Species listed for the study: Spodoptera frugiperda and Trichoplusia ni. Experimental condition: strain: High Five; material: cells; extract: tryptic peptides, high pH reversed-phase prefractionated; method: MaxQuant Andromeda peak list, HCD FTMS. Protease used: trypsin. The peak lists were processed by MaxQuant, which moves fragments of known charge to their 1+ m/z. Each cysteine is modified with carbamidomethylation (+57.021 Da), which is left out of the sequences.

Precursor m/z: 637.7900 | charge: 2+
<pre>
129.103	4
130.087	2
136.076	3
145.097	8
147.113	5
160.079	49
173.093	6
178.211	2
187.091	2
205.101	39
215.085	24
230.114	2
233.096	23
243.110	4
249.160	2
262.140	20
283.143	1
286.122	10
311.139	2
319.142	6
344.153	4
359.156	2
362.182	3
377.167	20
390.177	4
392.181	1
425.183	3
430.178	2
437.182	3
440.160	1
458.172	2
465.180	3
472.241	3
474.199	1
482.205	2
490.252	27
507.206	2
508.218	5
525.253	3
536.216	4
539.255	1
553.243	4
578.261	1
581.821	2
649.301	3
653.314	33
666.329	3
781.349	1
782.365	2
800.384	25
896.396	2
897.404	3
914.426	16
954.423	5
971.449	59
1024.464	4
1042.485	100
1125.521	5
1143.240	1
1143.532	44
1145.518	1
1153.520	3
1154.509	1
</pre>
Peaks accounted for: 147.113 y1 +K, 262.140 y2 +D, 377.167 y3 +N(deam), 490.252 y4 +L, 653.314 y5 +Y, 800.384 y6 +F, 914.426 y7 +N, 971.449 y8 +G, 1042.485 y9 +A, 1143.532 y10 +T, 233.096 b2 +MT, 129.103 y1-H2O, 130.087 y1-NH3, 359.156 y3-H2O, 472.241 y4-H2O, 392.181 y6-NH3²⁺, 897.404 y7-NH3, 954.423 y8-NH3, 1125.521 y10-H2O, 215.085 b2-H2O, 286.122 b3-H2O, 458.172 b5-NH3, 205.101 a2, 145.097 internal TA-CO, 173.093 internal TA, 230.114 internal TAG, 243.110 internal AGN, 283.143 internal FY-CO, 311.139 internal FY, 319.142 internal GNF, 390.177 internal AGNF, 425.183 internal NFY, 482.205 internal GNFY, 507.206 internal YLN(deam)D, 136.076 immonium Y
Leading candidate: MTAGNFYLN(deam)DK
Est. probability: 70%
Not ruled out: MTAGNFYIN(deam)DK - 30%
Leucine and isoleucine cannot be told apart here.
Measured neutral mass: 1273.565 Da